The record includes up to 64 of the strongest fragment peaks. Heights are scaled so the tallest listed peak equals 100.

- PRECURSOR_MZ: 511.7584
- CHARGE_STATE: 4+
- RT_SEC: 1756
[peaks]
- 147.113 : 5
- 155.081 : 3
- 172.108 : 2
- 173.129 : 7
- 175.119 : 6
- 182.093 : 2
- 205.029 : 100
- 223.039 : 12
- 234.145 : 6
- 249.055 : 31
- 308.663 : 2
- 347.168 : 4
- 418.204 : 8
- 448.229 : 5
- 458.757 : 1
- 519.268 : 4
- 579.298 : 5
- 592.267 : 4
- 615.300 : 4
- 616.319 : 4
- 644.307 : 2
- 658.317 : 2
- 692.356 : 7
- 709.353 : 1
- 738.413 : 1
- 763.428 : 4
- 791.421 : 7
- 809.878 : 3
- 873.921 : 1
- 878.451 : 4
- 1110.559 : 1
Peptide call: ISPKEEERKDESPASWR
Confidence in the match: 0.90
Mods: none; Theoretical neutral mass: 2043.0021 Da; Mass error: +1.2 ppm; Organism: Mus musculus; Precursor neutral mass: 2043.004 Da
Explained peaks: a(2) 173.129 | y(1) 175.119 | y(5)(2+) 308.663 | y(3) 448.229 | y(4) 519.268 | y(15)(3+) 615.300 | y(5) 616.319 | y(16)(3+) 644.307 | y(13)(2+) 809.878 | y(14)(2+) 873.921

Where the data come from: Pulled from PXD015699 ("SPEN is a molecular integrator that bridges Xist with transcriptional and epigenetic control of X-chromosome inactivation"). The biological material was derived from Mus musculus. Experimental condition: material: nuclear extract; extract: GFP-trap immunoprecipitate. Protein digestion was performed with trypsin. Instrument: Q Exactive HF-X; fragmentation: HCD.